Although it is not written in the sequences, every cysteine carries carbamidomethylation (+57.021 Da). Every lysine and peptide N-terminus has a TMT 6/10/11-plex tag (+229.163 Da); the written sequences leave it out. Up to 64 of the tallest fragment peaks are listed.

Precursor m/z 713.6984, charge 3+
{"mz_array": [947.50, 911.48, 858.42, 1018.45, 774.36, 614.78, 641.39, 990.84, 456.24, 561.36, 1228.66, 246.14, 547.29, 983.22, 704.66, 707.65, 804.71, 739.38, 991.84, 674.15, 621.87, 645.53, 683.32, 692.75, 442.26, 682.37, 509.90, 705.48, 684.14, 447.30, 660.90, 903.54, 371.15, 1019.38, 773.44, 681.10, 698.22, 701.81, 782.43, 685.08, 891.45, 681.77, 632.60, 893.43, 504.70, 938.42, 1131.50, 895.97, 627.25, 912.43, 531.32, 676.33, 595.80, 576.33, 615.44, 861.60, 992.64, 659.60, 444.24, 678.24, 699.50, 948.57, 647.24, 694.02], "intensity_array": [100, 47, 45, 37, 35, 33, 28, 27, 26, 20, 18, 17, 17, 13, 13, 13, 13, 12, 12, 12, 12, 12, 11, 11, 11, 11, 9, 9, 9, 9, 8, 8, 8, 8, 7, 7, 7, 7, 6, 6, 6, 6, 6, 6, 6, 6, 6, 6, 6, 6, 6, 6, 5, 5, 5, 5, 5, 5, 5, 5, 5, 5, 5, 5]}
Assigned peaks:
| m/z | ion |
|---|---|
| 246.14 | y2 |
| 444.24 | b2 |
| 456.24 | b7^2 or y12^3 |
| 504.70 | b8^2 |
| 509.90 | y9^2 |
| 561.36 | b9^2 |
| 614.78 | y11^2 |
| 641.39 | b5-18 or b10^2 |
| 683.32 | y12^2 |
| 707.65 | precursor-18^3 |
| 739.38 | b12^2 |
| 774.36 | b6 |
| 804.71 | y15^2 or b13^2 |
| 858.42 | y8 |
| 861.60 | b14^2 |
| 893.43 | b7-18 |
| 895.97 | y17-18^2 |
| 911.48 | b7 |
| 912.43 | b7 M+1 |
| 938.42 | b16-18^2 |
| 947.50 | b16^2 |
| 983.22 | b17^2 |
| 1018.45 | y9 |
| 1019.38 | y9 M+1 |
| 1131.50 | y10 |
| 1228.66 | y11 |
Suggested sequence: TISGADHPICPVMLGDAR
Confidence: very strong, 99%
Mods: only the fixed ones; Formula: C88[13C]4H152N25[15N]O28S2; Calculated mass: 2138.0815 Da; Mass error: -3.8 ppm; Explained intensity: 63%; Cleavages seen: 10 of 17; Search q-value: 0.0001; From protein: Glycine C-acetyltransferase (Gcat, A0A0G2K2Q2); Taxon: Rattus norvegicus

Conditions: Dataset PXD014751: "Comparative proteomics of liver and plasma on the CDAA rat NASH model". The analysed material came from Rattus norvegicus. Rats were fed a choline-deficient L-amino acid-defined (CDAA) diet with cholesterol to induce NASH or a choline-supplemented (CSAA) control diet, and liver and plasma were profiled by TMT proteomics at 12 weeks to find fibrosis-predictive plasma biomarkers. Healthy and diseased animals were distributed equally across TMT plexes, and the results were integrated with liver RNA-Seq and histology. The sample: strain: Han Wistar (RjHan:WI); time: 12 weeks on diet; diet: CDAA and CSAA animals mixed in one TMT plex. Digest: trypsin. Instrument: Orbitrap Fusion Lumos, CID. Fragments were measured at unit resolution, so match them within 0.5 m/z.